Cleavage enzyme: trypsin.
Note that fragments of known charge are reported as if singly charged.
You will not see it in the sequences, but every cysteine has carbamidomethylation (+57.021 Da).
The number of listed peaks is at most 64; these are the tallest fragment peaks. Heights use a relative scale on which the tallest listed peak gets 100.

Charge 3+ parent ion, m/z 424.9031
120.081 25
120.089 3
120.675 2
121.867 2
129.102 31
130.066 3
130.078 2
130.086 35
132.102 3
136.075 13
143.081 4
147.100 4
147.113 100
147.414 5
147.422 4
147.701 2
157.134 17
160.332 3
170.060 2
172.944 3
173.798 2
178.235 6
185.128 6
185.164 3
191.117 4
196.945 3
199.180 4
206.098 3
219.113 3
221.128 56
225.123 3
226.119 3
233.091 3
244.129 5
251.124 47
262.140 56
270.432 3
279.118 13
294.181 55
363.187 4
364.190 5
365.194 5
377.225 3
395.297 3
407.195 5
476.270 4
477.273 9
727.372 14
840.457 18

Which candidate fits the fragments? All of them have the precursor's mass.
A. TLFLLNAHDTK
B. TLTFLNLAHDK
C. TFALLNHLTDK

C, peptide TFALLNHLTDK.

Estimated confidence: very high
What each peak is:
  120.08 immonium F
  129.10 y1-H2O
  130.09 y1-NH3
  147.11 y1
  157.13 int AL-CO
  185.13 int AL
  191.12 int FA-CO
  219.11 int FA
  221.13 a2
  244.13 y2-H2O
  262.14 y2
  363.19 y3
  364.19 y6++
  365.19 int LNH
  476.27 y4
  477.27 y8++
  727.37 y6
  840.46 y7